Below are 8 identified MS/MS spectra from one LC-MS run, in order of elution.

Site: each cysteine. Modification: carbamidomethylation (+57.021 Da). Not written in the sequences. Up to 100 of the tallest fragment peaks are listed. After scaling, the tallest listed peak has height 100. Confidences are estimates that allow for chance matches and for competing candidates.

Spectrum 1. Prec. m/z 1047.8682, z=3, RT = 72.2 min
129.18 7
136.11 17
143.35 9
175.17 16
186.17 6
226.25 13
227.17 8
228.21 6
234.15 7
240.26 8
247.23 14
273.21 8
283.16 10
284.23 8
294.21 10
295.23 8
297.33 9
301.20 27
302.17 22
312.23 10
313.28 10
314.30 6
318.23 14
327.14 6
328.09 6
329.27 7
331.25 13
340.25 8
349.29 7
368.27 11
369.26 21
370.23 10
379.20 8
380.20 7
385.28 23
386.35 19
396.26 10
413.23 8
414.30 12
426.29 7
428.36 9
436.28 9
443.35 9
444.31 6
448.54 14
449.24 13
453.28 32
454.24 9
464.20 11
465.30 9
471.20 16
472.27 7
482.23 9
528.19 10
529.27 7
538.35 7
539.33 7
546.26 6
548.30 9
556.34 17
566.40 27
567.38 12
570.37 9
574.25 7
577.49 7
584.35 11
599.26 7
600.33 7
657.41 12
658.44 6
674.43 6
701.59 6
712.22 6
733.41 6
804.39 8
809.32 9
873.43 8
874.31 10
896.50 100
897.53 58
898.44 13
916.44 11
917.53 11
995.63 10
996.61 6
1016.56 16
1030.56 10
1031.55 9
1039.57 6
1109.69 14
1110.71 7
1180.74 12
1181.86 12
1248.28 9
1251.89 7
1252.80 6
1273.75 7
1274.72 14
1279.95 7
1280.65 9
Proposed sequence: GSVGIGIPGM[Oxidation]PETEDGTLYAANVPAASGKPLR
Estimated confidence: 90%
Other candidates: none found
Mods: oxidation on M10
Formula: C136H221N37O46S
Cleavages seen: 12 of 31
Assigned peaks: y9 896.50, y9 13C 897.53, b6-H2O 453.28, b7-H2O 566.40, b4 301.20, y3 385.28, immonium Y 136.11, a7 or b12^2 556.34, y1 175.17, y11 1109.69, b3-H2O 226.25, b7-H2O 13C 567.38, b5 414.30, y6 657.41, y12 1180.74, y3-NH3 368.27, b7 584.35, b4-H2O 283.16, y10 995.63, b5-H2O 396.26, y5 570.37, a6 or b10^2 443.35, b6-H2O 13C 454.24, a4 273.21, y11 13C 1110.71, y6^2 329.27, y25^2 1279.95, y13 1251.89, y6 13C 658.44, y13 13C 1252.80, y10 13C 996.61

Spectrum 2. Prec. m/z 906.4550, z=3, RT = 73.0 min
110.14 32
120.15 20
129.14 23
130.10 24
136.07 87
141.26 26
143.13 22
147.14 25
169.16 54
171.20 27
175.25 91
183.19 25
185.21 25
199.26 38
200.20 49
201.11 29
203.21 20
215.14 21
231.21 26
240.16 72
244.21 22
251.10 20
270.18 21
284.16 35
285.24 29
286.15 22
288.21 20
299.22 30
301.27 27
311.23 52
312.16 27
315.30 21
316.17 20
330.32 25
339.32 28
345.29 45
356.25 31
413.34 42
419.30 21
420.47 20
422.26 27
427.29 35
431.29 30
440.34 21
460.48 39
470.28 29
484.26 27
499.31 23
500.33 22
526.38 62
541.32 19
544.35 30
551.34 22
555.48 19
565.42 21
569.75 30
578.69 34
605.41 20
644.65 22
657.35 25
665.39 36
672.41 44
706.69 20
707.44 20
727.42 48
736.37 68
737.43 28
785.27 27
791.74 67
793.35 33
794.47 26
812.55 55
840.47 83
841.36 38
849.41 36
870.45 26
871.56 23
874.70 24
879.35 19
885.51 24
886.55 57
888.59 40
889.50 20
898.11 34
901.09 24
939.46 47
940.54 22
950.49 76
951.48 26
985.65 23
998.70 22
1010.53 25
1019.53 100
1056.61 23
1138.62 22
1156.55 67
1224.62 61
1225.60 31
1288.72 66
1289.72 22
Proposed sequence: FHANEAGIVAQAGYPAAVTIATNM[Oxidation]AGR
Estimated confidence: 99%
Other candidates: none found
Mods: oxidation on M24
Formula: C118H185N35O37S
Cleavages seen: 14 of 26
Assigned peaks: y1 175.25, immonium Y 136.07, b8 840.47, y9 950.49, y7 736.37, y13 1288.72, b7 727.42, b9 or y19^2 939.46, b8 13C 841.36, y6 665.39, y8 849.41, immonium H 110.14, b3 356.25, b11^2 569.75, b4 470.28, y7 13C 737.43, y9 13C 951.48, b10 1010.53, b11 1138.62, y13 13C 1289.72, b2^2 143.13, y2-NH3 215.14, immonium F 120.15, b12^2 605.41

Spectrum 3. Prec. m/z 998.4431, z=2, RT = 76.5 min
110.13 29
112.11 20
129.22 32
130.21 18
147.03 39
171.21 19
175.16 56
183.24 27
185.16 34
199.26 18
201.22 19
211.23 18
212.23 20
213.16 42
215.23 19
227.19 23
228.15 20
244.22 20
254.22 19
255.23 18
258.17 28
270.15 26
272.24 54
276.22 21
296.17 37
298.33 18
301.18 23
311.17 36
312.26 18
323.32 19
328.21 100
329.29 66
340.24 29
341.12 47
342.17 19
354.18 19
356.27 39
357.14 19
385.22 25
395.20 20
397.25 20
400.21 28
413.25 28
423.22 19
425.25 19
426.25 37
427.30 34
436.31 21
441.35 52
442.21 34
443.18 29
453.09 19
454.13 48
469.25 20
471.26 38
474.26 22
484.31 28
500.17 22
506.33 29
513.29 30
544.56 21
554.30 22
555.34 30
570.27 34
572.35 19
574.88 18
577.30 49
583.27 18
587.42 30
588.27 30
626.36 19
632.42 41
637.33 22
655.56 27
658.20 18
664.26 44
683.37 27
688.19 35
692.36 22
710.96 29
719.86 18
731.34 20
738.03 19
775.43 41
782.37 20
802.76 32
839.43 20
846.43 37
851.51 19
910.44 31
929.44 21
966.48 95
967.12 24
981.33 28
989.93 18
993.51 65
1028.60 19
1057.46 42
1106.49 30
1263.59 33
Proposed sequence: ADGINPEELFAM[Oxidation]DSAM[Oxidation]PR
Estimated confidence: 90%
Other candidates: none found
Mods: oxidation on M12 and oxidation on M16
Formula: C83H130N22O31S2
Cleavages seen: 9 of 17
Assigned peaks: y1 175.16, y2 272.24, y5 577.30, y9 1057.46, b5 471.26, y8 910.44, y6 692.36, b3 244.22, y7 839.43, y2-H2O 254.22

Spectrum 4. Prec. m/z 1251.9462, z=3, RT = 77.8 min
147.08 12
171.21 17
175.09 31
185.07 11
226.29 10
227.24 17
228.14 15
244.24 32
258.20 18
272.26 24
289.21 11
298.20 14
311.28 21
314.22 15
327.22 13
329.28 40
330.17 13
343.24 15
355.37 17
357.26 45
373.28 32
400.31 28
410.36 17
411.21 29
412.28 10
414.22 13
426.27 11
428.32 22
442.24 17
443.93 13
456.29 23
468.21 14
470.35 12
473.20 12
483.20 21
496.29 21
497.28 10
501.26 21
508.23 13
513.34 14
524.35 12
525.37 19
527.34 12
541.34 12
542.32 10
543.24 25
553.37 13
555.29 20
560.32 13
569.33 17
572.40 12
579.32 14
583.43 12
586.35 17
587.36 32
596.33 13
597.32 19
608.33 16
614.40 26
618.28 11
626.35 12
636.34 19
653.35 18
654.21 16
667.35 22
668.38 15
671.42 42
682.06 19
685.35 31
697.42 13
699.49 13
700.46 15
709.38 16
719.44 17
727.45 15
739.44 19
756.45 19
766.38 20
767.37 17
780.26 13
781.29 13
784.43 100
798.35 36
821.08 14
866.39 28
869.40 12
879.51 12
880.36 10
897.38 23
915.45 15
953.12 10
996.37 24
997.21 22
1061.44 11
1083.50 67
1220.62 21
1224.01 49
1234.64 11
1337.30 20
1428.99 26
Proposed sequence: AVTGVDQLIPSPEPGATEPTEFHCHPANTINALNR
Estimated confidence: 99%
Other candidates: none found
Mods: only the fixed ones
Formula: C162H253N47O54S
Cleavages seen: 17 of 34
Assigned peaks: b8 784.43, y10 1083.50, y22^2 1224.01, b7 671.42, b4 329.28, y5 587.36, a3 244.24, y1 175.09, b6 543.24, b3 272.26, y4-NH3 456.29, b5 428.32, y11 1220.62, b4-H2O 311.28, b8-H2O 766.38, y24^2 1337.30, b6-H2O 525.37, b7-H2O 653.35, b5-H2O 410.36, y5-H2O 569.33, b2 171.21, y8 915.45, y6 700.46, y4 473.20, b9-H2O 879.51, y2 289.21

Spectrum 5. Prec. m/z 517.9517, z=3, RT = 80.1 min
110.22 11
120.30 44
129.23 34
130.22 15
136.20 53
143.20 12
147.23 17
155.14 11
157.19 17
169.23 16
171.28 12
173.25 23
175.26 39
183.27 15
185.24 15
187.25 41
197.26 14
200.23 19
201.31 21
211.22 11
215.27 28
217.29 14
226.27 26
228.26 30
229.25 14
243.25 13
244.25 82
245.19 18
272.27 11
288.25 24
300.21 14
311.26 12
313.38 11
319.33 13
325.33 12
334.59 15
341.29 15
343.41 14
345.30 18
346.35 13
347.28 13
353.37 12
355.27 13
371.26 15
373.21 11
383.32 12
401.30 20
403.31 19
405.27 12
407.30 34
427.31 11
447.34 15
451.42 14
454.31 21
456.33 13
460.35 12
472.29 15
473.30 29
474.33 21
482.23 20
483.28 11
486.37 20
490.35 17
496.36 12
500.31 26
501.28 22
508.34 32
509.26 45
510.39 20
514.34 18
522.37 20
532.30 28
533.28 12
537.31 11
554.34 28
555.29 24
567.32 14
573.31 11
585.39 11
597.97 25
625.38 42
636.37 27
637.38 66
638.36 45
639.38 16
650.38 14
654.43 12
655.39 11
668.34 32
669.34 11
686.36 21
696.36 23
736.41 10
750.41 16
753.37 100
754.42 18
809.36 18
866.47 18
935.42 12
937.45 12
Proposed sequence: LTEGIATLGAAFYPK
Estimated confidence: 99%
Other candidates: none found
Mods: none
Formula: C73H114N16O21
Cleavages seen: 12 of 14
Assigned peaks: y7 753.37, y2 244.25, immonium Y 136.20, immonium F 120.30, y5 625.38, a2 187.25, y3 407.30, y1-H2O 129.23, y4 554.34, b2 215.27, y6 696.36, b7 686.36, b4 401.30, b5 514.34, y7 13C 754.42, y8 866.47, y1 147.23, b6-H2O or y11-H2O^2 567.32, b5-H2O 496.36, b6 585.39, y4-NH3 537.31

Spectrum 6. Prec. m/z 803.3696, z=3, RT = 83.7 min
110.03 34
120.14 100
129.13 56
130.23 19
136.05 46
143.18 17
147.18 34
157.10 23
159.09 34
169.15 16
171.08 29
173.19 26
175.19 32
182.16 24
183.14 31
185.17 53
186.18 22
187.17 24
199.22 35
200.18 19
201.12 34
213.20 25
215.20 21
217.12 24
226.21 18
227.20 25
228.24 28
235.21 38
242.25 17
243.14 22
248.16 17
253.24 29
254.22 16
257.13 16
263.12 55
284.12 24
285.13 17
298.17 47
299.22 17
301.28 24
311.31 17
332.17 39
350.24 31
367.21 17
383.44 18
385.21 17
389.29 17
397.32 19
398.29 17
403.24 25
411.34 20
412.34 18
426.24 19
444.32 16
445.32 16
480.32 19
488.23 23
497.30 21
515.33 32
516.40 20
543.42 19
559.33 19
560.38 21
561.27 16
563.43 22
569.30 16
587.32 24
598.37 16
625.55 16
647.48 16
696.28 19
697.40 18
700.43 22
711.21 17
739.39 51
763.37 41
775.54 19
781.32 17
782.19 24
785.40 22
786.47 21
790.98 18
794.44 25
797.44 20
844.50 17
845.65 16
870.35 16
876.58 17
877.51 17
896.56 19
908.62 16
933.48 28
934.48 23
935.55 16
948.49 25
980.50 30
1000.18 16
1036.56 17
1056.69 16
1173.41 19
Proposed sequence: FDSVSM[Oxidation]YYLLHCLPGEMTTK
Estimated confidence: 99%
Other candidates: none found
Mods: oxidation on M6
Formula: C107H162N24O33S3
Cleavages seen: 13 of 19
Assigned peaks: immonium F 120.14, y1-H2O 129.13, b2 263.12, immonium Y 136.05, y7 763.37, b3-H2O or y3-NH3 332.17, a2 235.21, y1 147.18, immonium H 110.03, y3^2 175.19, b3 350.24, y16^2 980.50, y10^2 587.32, y13^2 782.19, y12^2 700.43, y4 480.32, y8 876.58, y9 1036.56, y2 248.16

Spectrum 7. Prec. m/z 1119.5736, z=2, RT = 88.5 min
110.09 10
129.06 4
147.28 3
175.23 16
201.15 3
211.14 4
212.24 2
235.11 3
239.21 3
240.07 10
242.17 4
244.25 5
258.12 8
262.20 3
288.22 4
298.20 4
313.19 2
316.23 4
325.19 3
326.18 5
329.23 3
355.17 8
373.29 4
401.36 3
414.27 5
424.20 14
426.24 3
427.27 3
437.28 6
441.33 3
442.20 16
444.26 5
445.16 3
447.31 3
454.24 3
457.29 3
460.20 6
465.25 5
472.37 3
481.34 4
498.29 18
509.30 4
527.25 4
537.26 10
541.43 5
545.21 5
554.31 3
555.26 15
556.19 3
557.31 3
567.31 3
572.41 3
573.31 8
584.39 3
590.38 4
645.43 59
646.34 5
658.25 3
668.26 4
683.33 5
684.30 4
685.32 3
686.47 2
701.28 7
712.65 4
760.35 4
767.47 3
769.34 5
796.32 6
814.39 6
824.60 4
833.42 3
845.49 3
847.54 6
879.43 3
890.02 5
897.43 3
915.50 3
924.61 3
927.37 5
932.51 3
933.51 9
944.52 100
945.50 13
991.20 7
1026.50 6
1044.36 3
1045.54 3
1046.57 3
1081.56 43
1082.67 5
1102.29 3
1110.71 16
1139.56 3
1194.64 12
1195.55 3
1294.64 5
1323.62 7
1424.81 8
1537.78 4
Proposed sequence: EQDSLQLTELHPSDFPLLR
Estimated confidence: 99%
Other candidates: none found
Mods: none
Formula: C99H156N26O33
Cleavages seen: 17 of 18
Assigned peaks: y8 944.52, y5 645.43, y9 1081.56, y4 498.29, precursor-H2O^2 1110.71, b4-H2O 442.20, y1 175.23, b5-H2O 555.26, y8 13C 945.50, y10 1194.64, immonium H 110.09, b2-H2O 240.07, y16^2 933.51, b3-H2O 355.17, b5 573.31, b2 258.12, y12 1424.81, y11 1323.62, b6 701.28, y7 847.54, b7 814.39, b4 460.20, b7-H2O 796.32, b9-H2O 1026.50, y5 13C 646.34, a5 545.21, y9 13C 1082.67, b6-H2O 683.33, b11 1294.64, y15^2 890.02, y4-NH3 481.34, y13 1537.78, y6 760.35, y2 288.22, y14^2 833.42, b8-H2O 897.43, b8 915.50, y10 13C 1195.55, b10-H2O 1139.56, y3 401.36

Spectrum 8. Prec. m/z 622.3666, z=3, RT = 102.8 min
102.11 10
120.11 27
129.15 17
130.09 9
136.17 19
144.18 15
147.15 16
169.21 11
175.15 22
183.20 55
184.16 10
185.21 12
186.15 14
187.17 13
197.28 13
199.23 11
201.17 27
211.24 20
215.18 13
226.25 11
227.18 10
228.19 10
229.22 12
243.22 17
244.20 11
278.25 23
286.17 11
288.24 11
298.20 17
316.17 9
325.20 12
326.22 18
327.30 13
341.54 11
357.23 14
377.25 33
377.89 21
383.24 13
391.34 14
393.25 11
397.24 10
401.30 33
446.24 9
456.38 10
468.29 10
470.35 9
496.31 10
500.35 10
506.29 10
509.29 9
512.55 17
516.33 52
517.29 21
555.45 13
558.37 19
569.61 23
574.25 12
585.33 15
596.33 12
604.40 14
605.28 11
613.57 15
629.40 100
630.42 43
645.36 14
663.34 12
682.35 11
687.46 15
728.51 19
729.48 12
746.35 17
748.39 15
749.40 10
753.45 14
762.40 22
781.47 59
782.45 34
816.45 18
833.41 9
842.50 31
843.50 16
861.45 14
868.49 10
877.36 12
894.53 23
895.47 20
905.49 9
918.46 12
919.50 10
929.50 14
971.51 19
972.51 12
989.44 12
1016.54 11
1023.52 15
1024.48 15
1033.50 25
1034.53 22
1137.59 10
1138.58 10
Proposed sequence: LSLRDPVLENVIDIIR
Estimated confidence: 99%
Other candidates: none found
Mods: none
Formula: C83H145N23O25
Cleavages seen: 13 of 15
Assigned peaks: y5 629.40, b7 781.47, b2-H2O 183.20, y4 516.33, y5 13C 630.42, b7 13C 782.45, y3 401.30, y7 842.50, b2 201.17, b8 894.53, b10^2 569.61, y1 175.15, y4 13C 517.29, y8 971.51, y6 728.51, b9^2 512.55, y7 13C 843.50, b9 1023.52, b5 585.33, b7^2 391.34, y3-H2O 383.24, y8 13C 972.51, b6 682.35, y2 288.24, b10 1137.59, b4 470.35

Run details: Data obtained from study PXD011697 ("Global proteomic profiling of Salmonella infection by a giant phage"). Species: Salmonella phage SPN3US. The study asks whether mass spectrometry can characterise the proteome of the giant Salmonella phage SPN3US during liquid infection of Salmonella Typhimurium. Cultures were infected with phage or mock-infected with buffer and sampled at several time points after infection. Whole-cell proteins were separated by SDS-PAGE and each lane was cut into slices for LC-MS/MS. Conditions of this sample: material: cells; medium: M9CA medium with glucose. Protease used: trypsin. Acquired on Orbitrap Fusion Lumos. Fragment m/z values are accurate only to about 0.5.